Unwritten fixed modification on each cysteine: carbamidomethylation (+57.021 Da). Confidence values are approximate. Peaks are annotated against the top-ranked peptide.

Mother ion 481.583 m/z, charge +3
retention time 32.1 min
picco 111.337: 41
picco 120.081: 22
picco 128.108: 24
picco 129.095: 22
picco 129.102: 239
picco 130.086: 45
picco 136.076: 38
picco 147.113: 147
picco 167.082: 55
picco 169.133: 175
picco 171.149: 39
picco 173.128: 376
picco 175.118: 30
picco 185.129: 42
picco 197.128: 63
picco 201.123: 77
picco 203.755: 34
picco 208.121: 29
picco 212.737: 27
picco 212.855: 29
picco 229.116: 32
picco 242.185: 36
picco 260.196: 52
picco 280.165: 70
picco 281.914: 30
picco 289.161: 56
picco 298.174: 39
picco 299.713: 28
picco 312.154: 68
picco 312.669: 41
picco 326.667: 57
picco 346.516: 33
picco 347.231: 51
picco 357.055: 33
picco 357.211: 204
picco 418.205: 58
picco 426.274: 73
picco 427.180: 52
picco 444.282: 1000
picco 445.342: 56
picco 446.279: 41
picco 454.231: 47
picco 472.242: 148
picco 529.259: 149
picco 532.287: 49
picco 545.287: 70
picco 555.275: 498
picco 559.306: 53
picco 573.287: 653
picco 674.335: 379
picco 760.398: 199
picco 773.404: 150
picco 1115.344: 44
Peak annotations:
129.102 → y1-H2O
130.086 → y1-NH3
147.113 → y1
169.133 → internal-PV-CO
173.128 → internal-SL-CO
197.128 → internal-PV
201.123 → internal-SL
229.116 → internal-ID
242.185 → b2
260.196 → y2
280.165 → internal-TPV-H2O
298.174 → internal-TPV
312.154 → internal-PVD
326.667 → b6-H2O(2+)
347.231 → y3
357.211 → b3
426.274 → y4-H2O
427.180 → internal-PVDD
444.282 → y4
454.231 → b4-H2O
472.242 → b4
555.275 → b5-H2O
559.306 → y5
573.287 → b5
674.335 → y6
773.404 → y7
Likeliest peptide: KIDDTPVDDPSLK 99%
Modifications: none
Molecular formula: C62H103N15O24
Measured neutral mass: 1441.727 Da

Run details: Source species: Homo sapiens. Fragmented by HCD.